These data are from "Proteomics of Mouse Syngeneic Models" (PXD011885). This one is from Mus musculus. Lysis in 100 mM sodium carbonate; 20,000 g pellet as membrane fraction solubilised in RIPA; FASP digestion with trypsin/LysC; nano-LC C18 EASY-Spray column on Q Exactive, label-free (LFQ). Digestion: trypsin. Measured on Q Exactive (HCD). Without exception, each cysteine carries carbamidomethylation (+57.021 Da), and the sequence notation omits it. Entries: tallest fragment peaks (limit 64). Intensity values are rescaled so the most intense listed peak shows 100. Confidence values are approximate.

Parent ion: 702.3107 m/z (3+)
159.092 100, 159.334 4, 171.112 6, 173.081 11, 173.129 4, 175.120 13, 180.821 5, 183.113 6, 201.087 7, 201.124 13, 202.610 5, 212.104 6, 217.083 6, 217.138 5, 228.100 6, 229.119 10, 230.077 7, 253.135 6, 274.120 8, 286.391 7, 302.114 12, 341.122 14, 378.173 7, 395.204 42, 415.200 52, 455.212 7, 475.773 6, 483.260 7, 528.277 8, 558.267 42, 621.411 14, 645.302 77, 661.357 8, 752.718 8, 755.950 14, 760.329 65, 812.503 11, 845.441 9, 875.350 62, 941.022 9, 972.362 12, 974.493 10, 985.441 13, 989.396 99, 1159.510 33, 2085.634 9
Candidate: LDWLGNCSGLNDDSYGYR
Confidence: high, 99%
Chemical formula: C90H129N25O32S
Calculated mass: 2103.8956 Da
Matched intensity: 76%
Backbone bonds with an ion: 11 of 17
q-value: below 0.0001
Protein match: Sodium/potassium-transporting ATPase subunit beta-1 (Atp1b1, P14094)
Location: 153-170
Taxon: Mus musculus
Neutral mass: 2103.910 Da
Order taken from the database: L1-D2, G5-S8, G9-L10, G16-Y17
Ions assigned:
159.092: immonium W
171.112: int(LG)
175.120: y1
201.124: a2
229.119: b2
230.077: int(ND)
274.120: int(DW-CO)
302.114: int(DW)
378.173: y3-NH3
395.204: y3
415.200: b3
528.277: b4
558.267: y4
645.302: y5
760.329: y6
875.350: y7
972.362: y8-NH3
989.396: y8
1159.510: y10